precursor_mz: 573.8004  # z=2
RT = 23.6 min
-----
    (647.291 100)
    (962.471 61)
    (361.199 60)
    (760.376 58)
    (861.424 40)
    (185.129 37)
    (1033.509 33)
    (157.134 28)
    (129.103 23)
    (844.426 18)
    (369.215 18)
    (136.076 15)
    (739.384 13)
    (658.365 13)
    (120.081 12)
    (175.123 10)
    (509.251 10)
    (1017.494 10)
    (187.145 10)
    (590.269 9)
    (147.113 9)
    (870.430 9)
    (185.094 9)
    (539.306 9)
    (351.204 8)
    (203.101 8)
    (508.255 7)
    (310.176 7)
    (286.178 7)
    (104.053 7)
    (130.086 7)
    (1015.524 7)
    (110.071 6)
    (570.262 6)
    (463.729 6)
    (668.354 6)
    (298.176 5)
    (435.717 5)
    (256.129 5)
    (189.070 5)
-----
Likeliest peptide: IATTIGNDWR
Estimated confidence: secure
Modified residues: none | Elemental formula: C50H79N15O16 | Precursor error: +2.9 ppm | Matched intensity: 66% | Backbone bonds with an ion: 7 of 9 | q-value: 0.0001 | Species: Methanococcus maripaludis | Stretches of unproven order: N7-D8, W9-R10
What each peak is: 157.134 (a2), 185.094 (internal TT-18), 185.129 (b2), 203.101 (internal TT), 286.178 (b3), 361.199 (y2), 369.215 (b4-18), 508.255 (y9-18^2), 590.269 (y4), 647.291 (y5), 760.376 (y6), 861.424 (y7), 962.471 (y8), 1033.509 (y9)

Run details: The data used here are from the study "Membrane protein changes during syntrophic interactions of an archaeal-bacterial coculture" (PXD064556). The study covers Nitratidesulfovibrio vulgaris str. Hildenborough and Methanococcus maripaludis S2. Experimental condition: treatment: monoculture; material: whole cells; medium: CCMA medium, anaerobic, 37 °C; time: stationary phase. Proteolysis was carried out with trypsin. Precursors were fragmented using HCD; instrument: Orbitrap Exploris 480.